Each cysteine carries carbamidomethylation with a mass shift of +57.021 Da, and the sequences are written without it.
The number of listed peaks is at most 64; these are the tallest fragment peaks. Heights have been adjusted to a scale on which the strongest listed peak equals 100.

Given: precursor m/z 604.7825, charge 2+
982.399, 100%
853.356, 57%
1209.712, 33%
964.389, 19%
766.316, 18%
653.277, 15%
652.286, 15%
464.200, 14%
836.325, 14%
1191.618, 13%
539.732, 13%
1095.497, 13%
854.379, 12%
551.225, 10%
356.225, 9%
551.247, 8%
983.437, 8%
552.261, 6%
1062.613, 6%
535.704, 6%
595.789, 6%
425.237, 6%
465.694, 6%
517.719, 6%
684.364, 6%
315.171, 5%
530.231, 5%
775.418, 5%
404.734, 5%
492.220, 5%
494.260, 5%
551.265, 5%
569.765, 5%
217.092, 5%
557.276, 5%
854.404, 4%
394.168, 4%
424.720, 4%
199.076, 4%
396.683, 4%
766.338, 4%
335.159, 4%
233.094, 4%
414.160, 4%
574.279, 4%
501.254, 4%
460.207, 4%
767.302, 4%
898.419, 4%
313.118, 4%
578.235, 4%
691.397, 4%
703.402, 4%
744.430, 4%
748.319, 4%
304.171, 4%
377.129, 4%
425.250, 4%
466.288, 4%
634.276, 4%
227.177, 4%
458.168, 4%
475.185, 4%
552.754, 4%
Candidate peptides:
1) ILESNTSECR (prob. 0.99)
Formula: C47H81N15O20S | Error: +0.1 ppm | Backbone bonds with an ion: 8 of 9 | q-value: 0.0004 | Measured neutral mass: 1207.550 Da
Matched peaks: 227.177: b2, 335.159: y2, 356.225: b3, 425.237: b4-H2O, 464.200: y3, 539.732: y9-NH3++, 551.225: y4, 595.789: precursor-H2O++, 634.276: y5-H2O, 652.286: y5, 748.319: y6-H2O, 766.316: y6, 836.325: y7-NH3, 853.356: y7, 964.389: y8-H2O, 982.399: y8, 1095.497: y9

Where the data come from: The sample analysed here came from Arabidopsis thaliana. Conditions of this sample: material: seedlings; time: 10 days; extract: anti-GFP immunoprecipitation. Peptides were produced with trypsin as the protease. Acquisition: CID on timsTOF Pro.